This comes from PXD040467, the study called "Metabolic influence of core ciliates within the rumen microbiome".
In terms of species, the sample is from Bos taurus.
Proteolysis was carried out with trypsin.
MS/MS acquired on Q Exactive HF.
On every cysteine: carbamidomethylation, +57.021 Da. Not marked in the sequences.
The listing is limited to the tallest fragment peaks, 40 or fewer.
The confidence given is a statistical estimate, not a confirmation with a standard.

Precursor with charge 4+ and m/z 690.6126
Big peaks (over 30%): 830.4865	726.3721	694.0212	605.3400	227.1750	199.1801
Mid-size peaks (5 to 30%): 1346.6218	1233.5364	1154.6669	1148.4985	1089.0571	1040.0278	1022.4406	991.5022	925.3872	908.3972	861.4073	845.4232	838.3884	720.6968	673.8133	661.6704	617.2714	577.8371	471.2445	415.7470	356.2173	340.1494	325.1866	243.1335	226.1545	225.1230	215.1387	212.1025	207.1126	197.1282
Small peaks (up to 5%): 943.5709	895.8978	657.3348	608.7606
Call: LLELDPPPKEDDENPNIPKPVSFR - 90%
Modified residues: none | Share of listed intensity explained: 59% | Observed mass: 2758.421 Da
Fragment matches:
197.13  internal PV
199.18  a2
212.10  internal NP
215.14  internal LE-CO
225.12  internal LE-H2O
226.15  internal PK
227.18  b2
243.13  internal LE
325.19  internal PNI
356.22  b3
415.75  y7++
471.24  internal LELD
577.84  y10++
605.34  y5
830.49  y7
943.57  y8
991.50  y17++
1040.03  y18++
1154.67  y10